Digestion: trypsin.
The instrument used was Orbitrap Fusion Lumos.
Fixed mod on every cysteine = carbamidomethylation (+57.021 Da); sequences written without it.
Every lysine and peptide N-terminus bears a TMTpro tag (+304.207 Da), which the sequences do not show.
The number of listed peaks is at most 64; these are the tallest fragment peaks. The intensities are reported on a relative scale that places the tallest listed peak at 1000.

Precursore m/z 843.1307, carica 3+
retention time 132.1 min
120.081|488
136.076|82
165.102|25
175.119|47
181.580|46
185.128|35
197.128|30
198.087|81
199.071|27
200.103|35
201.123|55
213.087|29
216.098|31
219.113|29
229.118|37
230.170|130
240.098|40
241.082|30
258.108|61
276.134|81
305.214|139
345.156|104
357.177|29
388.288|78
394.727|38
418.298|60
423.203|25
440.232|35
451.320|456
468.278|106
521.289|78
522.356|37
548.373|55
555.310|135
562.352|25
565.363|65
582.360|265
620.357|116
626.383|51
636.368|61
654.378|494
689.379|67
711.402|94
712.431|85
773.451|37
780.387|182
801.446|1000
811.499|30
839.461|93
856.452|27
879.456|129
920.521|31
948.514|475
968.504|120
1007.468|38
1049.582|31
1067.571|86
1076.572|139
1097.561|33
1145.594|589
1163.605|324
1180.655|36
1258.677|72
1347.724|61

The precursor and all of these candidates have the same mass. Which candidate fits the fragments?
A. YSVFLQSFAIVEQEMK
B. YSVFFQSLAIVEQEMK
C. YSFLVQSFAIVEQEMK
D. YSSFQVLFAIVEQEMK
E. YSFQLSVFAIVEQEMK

Option B.

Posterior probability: 0.99
What each peak is:
imm(F)	120.08
imm(Y)	136.08
int LA	185.13
int QS-H2O	198.09
int SL	201.12
int QS	216.10
int VE	229.12
int EQ-H2O	240.10
int EQ	258.11
int FQ	276.13
tag ion	305.21
int VEQ	357.18
int FFQ	423.20
y1	451.32
b1	468.28
b2	555.31
y2	582.36
a3	626.38
b3-H2O	636.37
b3	654.38
y3	711.40
a4	773.45
b4	801.45
y4	839.46
a5	920.52
b5	948.51
y5	968.50
y6	1067.57
b6	1076.57
b7-H2O	1145.59
b7	1163.61
y7	1180.66
b8-H2O	1258.68
b9	1347.72